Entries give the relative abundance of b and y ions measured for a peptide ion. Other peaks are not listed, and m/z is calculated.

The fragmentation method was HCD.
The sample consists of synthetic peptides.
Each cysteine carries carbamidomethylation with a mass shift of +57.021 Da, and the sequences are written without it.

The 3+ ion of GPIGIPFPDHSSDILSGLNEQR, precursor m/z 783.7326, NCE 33
155.08  75 <b2>,
175.12  19 <y1>,
268.17  30 <b3>,
303.18  18 <y2>,
325.19  73 <b4>,
330.18  2 <y5(2+)>,
432.22  5 <y3>,
438.27  37 <b5>,
546.26  14 <y4>,
659.35  7 <y5>,
660.81  5 <b13(2+)>,
716.37  25 <y6>,
728.36  24 <y13(2+)>,
785.88  5 <y14(2+)>,
803.40  59 <y7>,
834.40  99 <y15(2+)>,
907.94  21 <y16(2+)>,
916.48  35 <y8>,
956.46  100 <y17(2+)>,
1013.01  9 <y18(2+)>,
1029.57  17 <y9>,
1041.52  11 <y19(2+)>,
1098.06  5 <y20(2+)>,
1144.60  7 <y10>,
1231.63  17 <y11>,
1318.66  22 <y12>,
1320.62  6 <b13>,
1455.72  11 <y13>,
1570.75  3 <y14>,
1667.80  7 <y15>

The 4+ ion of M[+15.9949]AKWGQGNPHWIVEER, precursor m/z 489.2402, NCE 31
175.12  46 <y1>,
219.08  6 <b2>,
304.16  42 <y2>,
433.20  50 <y3>,
484.75  35 <y7(2+)>,
532.27  100 <y4>,
533.28  74 <y8(2+)>,
562.26  5 <b10(2+)>,
579.29  10 <y14(3+)>,
590.30  10 <y9(2+)>,
602.97  5 <y15(3+)>,
618.81  37 <y10(2+)>,
645.36  94 <y5>,
711.35  19 <y12(2+)>,
804.39  22 <y13(2+)>,
831.44  71 <y6>,
968.49  8 <y7>,
1065.55  4 <y8>

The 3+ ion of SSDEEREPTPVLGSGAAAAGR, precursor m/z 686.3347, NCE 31
175.07  3 <b2>,
175.12  9 <y1>,
290.10  2 <b3>,
303.18  4 <y3>,
374.21  12 <y4>,
415.73  3 <y10(2+)>,
445.25  17 <y5>,
465.69  2 <b8(2+)>,
513.79  11 <y12(2+)>,
516.22  4 <b9(2+)>,
516.29  11 <y6>,
564.74  15 <b10(2+)>,
573.31  28 <y7>,
614.28  11 <b11(2+)>,
660.34  31 <y8>,
670.82  4 <b12(2+)>,
699.33  11 <b13(2+)>,
717.36  100 <y9>,
755.41  3 <y16(2+)>,
771.36  3 <b15(2+)>,
830.45  44 <y10>,
833.33  5 <b7>,
1026.57  8 <y12>,
1031.43  37 <b9>,
1227.55  21 <b11>

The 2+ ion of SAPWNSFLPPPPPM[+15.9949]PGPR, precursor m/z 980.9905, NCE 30
175.12  1 <y1>,
426.25  3 <y4>,
442.21  1 <b4>,
481.25  2 <y9(2+)>,
529.78  6 <y10(2+)>,
556.25  2 <b5>,
643.28  2 <b6>,
670.33  1 <y6>,
767.39  2 <y7>,
790.35  3 <b7>,
864.44  4 <y8>,
901.96  1 <y16(2+)>,
903.44  6 <b8>,
961.49  9 <y9>,
1000.49  1 <b9>,
1058.55  100 <y10>,
1097.54  1 <b10>,
1171.63  9 <y11>,
1318.70  2 <y12>,
1405.73  1 <y13>,
1519.77  1 <y14>

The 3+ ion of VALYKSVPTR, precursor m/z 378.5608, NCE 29
171.11  21 <b2>,
175.12  15 <y1>,
187.11  11 <y3(2+)>,
276.17  8 <y2>,
284.20  4 <b3>,
344.21  17 <y6(2+)>,
373.22  61 <y3>,
425.74  17 <y7(2+)>,
472.29  16 <y4>,
482.28  8 <y8(2+)>,
517.80  20 <y9(2+)>,
559.32  100 <y5>,
662.39  6 <b6>,
687.41  51 <y6>,
850.48  27 <y7>

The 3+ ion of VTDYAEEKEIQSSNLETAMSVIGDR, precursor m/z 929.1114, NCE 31
175.12  28 <y1>,
201.12  22 <b2>,
290.15  4 <y2>,
316.15  25 <b3>,
347.17  36 <y3>,
460.25  39 <y4>,
479.21  7 <b4>,
533.24  5 <b9(2+)>,
550.25  10 <b5>,
559.32  24 <y5>,
646.35  65 <y6>,
653.81  6 <b11(2+)>,
679.29  10 <b6>,
697.33  8 <b12(2+)>,
740.36  3 <y14(2+)>,
777.39  68 <y7>,
797.87  6 <b14(2+)>,
808.34  10 <b7>,
848.43  55 <y8>,
854.41  23 <b15(2+)>,
936.43  4 <b8>,
949.48  100 <y9>,
1065.47  19 <b9>,
1078.52  82 <y10>,
1118.54  3 <y20(2+)>,
1154.06  5 <y21(2+)>,
1178.56  25 <b10>,
1191.60  19 <y11>,
1235.59  4 <y22(2+)>,
1293.11  3 <y23(2+)>,
1305.65  13 <y12>,
1306.62  21 <b11>,
1343.63  4 <y24(2+)>,
1392.68  9 <y13>,
1393.65  7 <b12>,
1479.71  11 <y14>,
1480.68  9 <b13>,
1594.72  3 <b14>,
1607.77  3 <y15>

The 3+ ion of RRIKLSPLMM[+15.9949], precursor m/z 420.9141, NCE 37
157.11  3 <b2(2+)>,
166.05  100 <y1>,
277.70  3 <b4(2+)>,
297.09  13 <y2>,
377.76  12 <b6(2+)>,
426.28  26 <b7(2+)>,
482.82  53 <b8(2+)>,
548.34  14 <b9(2+)>,
851.56  4 <b7>

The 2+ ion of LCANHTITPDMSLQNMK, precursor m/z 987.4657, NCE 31
147.11  17 <y1>,
274.12  23 <b2>,
278.15  25 <y2>,
345.16  10 <b3>,
392.20  45 <y3>,
459.20  9 <b4>,
520.25  29 <y4>,
562.26  4 <b10(2+)>,
596.26  38 <b5>,
627.78  4 <b11(2+)>,
633.34  15 <y5>,
671.30  10 <b12(2+)>,
697.31  54 <b6>,
720.37  19 <y6>,
758.37  13 <y13(2+)>,
791.87  4 <b14(2+)>,
810.39  40 <b7>,
848.89  3 <b15(2+)>,
850.91  5 <y15(2+)>,
851.41  26 <y7>,
911.44  40 <b8>,
914.41  3 <b16(2+)>,
930.92  11 <y16(2+)>,
966.44  5 <y8>,
1063.49  100 <y9>,
1123.52  19 <b10>,
1164.54  73 <y10>,
1254.56  9 <b11>,
1277.62  42 <y11>,
1341.59  13 <b12>,
1378.67  41 <y12>,
1454.68  12 <b13>,
1515.73  11 <y13>,
1582.74  10 <b14>,
1696.78  7 <b15>

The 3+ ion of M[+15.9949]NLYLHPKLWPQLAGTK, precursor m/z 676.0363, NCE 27
147.11  56 <y1>,
262.09  59 <b2>,
357.71  18 <y7(2+)>,
375.17  41 <b3>,
489.30  12 <y5>,
538.23  17 <b4>,
563.81  11 <b9(2+)>,
619.87  73 <y11(2+)>,
651.32  14 <b5>,
656.85  30 <b10(2+)>,
688.40  54 <y12(2+)>,
714.41  92 <y7>,
744.94  41 <y13(2+)>,
788.38  24 <b6>,
826.47  100 <y14(2+)>,
883.01  82 <y15(2+)>,
900.49  27 <y8>,
940.03  62 <y16(2+)>,
1013.58  13 <y9>,
1238.73  20 <y11>

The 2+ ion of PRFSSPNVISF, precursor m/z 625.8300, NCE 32
166.09  41 <y1>,
253.12  52 <y2>,
254.16  2 <b2>,
336.68  13 <b6(2+)>,
366.20  2 <y3>,
393.70  47 <b7(2+)>,
443.23  31 <b8(2+)>,
488.26  3 <b4>,
499.77  2 <b9(2+)>,
543.29  4 <b10(2+)>,
575.29  16 <b5>,
786.39  100 <b7>,
885.46  90 <b8>,
998.54  32 <b9>,
1085.57  3 <b10>